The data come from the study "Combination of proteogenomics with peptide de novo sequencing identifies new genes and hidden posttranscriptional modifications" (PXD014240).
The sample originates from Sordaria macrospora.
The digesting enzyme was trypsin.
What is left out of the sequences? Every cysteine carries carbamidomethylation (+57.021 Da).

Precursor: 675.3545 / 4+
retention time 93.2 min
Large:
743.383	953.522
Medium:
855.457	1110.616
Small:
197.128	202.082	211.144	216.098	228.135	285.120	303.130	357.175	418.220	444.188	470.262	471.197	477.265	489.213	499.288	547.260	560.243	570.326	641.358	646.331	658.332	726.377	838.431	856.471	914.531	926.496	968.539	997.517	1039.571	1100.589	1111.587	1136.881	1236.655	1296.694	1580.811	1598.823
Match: INELKQEIAAWSNTFPLPVEGWR
Match confidence: very high, 99%
Modifications: none; Monoisotopic mass: 2697.3915 Da; Matched intensity: 93%; Bonds covered: 15 of 22; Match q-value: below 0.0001; Protein's organism: Sordaria macrospora; Measured neutral mass: 2697.389 Da
Assigned peaks:
418.22  y3+
547.26  y4+
646.33  y5+
743.38  y6+
856.47  y7+
953.52  y8+
477.27  y8++
1100.59  y9+
228.14  b2+
357.18  b3+
470.26  b4+
855.46  b7+
968.54  b8+
1039.57  b9+
1110.62  b10+
1296.69  b11+
1598.82  b14+
838.43  b7-NH3+
1580.81  b14-H2O+
197.13  internal PV
202.08  internal SN
211.14  internal PL
216.10  internal NT
285.12  internal SNT-H2O
303.13  internal SNT
489.21  internal WSNT
499.29  internal ELKQ